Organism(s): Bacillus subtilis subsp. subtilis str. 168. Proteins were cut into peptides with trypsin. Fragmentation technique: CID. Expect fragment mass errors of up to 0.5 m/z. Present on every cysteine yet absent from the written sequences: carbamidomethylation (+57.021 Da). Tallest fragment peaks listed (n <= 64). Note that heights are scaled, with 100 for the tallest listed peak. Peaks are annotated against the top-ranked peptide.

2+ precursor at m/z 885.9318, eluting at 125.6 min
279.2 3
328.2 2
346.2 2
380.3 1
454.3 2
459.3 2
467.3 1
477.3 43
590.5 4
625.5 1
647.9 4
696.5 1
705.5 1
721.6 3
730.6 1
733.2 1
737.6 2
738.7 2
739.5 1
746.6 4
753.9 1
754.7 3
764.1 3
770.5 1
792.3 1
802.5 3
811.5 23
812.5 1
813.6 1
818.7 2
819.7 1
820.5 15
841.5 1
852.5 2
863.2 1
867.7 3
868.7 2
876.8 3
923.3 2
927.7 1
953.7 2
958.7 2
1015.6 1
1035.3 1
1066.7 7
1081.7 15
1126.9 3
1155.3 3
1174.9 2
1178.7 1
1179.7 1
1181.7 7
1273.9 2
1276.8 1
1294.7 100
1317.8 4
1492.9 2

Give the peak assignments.
1294.7 is b12, 477.3 is y4, 811.5 is b15-H2O 2+, 820.5 is b15 2+, 1066.7 is b10, 1181.7 is b11, 1317.8 is y12, 590.5 is y5, 647.9 is b12 2+, 279.2 is y2, 1492.9 is b14, 454.3 is b4, 737.6 is b7, 459.3 is y4-H2O

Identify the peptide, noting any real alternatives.
HTSQPADDTLDIPTFL
P(correct): 99%
Other contenders: none found